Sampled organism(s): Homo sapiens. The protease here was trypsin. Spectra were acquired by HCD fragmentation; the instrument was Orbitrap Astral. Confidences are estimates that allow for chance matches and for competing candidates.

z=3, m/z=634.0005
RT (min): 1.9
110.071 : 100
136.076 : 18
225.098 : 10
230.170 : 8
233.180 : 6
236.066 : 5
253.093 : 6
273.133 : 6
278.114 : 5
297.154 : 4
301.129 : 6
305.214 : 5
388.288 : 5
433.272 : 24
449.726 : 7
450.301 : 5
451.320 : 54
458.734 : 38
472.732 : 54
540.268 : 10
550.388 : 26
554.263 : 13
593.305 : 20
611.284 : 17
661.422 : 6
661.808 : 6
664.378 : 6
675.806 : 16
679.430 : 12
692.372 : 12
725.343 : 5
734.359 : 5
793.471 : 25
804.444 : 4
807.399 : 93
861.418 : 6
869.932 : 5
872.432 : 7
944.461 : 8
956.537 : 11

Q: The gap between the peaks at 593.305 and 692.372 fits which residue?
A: Difference 99.067, in line with valine (V) (residue mass 99.068).

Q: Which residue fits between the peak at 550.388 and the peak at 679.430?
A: The spacing comes out at 129.042. That corresponds to glutamate (E), residue mass 129.043.

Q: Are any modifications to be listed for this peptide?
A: Yes, it is modified: a TMTpro tag on the N-terminus, carbamidomethylation on C2 and a TMTpro tag on K10.

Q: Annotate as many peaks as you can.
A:
* 110.071 = H immonium
* 136.076 = Y immonium
* 225.098 = internal DH-CO
* 253.093 = internal DH
* 273.133 = internal HY-CO
* 278.114 = internal YN
* 301.129 = internal HY
* 305.214 = whole tag
* 433.272 = b(1)+
* 451.320 = y(1)+
* 472.732 = b(5)++
* 550.388 = y(2)+
* 554.263 = b(6)++
* 593.305 = b(2)+
* 611.284 = b(7)++
* 661.422 = y(3)-H2O+
* 664.378 = a(3)+
* 675.806 = b(8)++
* 679.430 = y(3)+
* 692.372 = b(3)+
* 725.343 = b(9)++
* 734.359 = y(9)++
* 793.471 = y(4)+
* 807.399 = b(4)+
* 944.461 = b(5)+
* 956.537 = y(5)+

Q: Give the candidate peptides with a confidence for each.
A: (tmtpro)-QC(cam)VDHYNEVK(tmtpro)
Probability: 99%